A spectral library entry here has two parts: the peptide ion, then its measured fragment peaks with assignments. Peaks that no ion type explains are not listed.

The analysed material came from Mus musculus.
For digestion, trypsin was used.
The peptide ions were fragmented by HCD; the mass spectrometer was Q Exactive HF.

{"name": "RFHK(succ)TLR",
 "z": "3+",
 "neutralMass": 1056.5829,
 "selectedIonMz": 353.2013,
 "data": {"110.072": [100, "H immonium"],"112.087": [14, "R-NH3 immonium"],"120.081": [4, "F immonium"],"157.108": [12, "y1-H2O"],"158.093": [11, "y1-NH3"],"175.119": [51, "y1"],"187.144": [11, "int(TL-CO)"],"212.116": [7, "b3-H2O²⁺"],"215.139": [6, "int(TL)"],"221.122": [14, "b3²⁺"],"271.176": [5, "y2-NH3"],"276.182": [28, "a2"],"287.150": [6, "b2-NH3"],"288.203": [27, "y2"],"304.177": [42, "b2"],"347.198": [8, "p-H2O³⁺"],"371.239": [6, "y3-H2O"],"377.715": [7, "y5²⁺"],"389.251": [78, "y3"],"413.241": [15, "a3"],"423.226": [6, "b3-H2O"],"441.236": [40, "b3"],"599.350": [6, "y4-H2O"],"617.364": [25, "y4"]}}
Match confidence: 99%

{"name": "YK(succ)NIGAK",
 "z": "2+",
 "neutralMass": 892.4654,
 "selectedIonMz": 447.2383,
 "data": {"129.102": [27, "y1-H2O"],"130.086": [15, "y1-NH3"],"136.075": [100, "Y immonium"],"147.112": [22, "y1"],"200.139": [6, "y2-H2O"],"218.149": [8, "y2"],"275.170": [24, "y3"],"285.154": [5, "int(NIG)"],"388.255": [9, "y4"],"392.180": [10, "b2"],"502.297": [27, "y5"],"506.224": [5, "b3"],"730.410": [14, "y6"]}}
Match confidence: 99%

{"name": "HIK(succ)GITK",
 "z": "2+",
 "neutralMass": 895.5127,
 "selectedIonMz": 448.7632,
 "data": {"110.072": [100, "H immonium"],"129.102": [82, "y1-H2O"],"130.086": [50, "y1-NH3"],"147.113": [61, "y1"],"223.155": [47, "a2"],"248.160": [23, "y2"],"251.151": [30, "b2"],"399.223": [13, "int(IK(succ)G)"],"536.282": [17, "b4"],"646.381": [18, "y5"]}}
Match confidence: 99%

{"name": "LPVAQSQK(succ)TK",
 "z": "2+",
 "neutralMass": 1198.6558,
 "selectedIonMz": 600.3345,
 "data": {"101.071": [12, "Q immonium"],"129.102": [69, "y1-H2O"],"130.086": [19, "y1-NH3"],"147.112": [25, "y1"],"169.133": [100, "int(PV-CO)"],"183.149": [53, "a2"],"197.128": [64, "int(PV)"],"200.103": [7, "int(AQ)"],"211.144": [85, "b2"],"248.160": [15, "y2"],"268.165": [33, "int(PVA)"],"310.212": [13, "b3"],"381.250": [12, "b4"],"396.223": [11, "int(PVAQ)"],"444.209": [7, "int(SQK(succ))"],"476.270": [18, "y3"],"535.280": [6, "y9-NH3²⁺"],"543.792": [63, "y9²⁺"],"604.324": [7, "y4"],"691.361": [34, "y5"],"802.398": [11, "y6-NH3"],"819.420": [22, "y6"],"890.456": [85, "y7"],"989.524": [32, "y8"],"1086.574": [6, "y9"]}}
Match confidence: 99%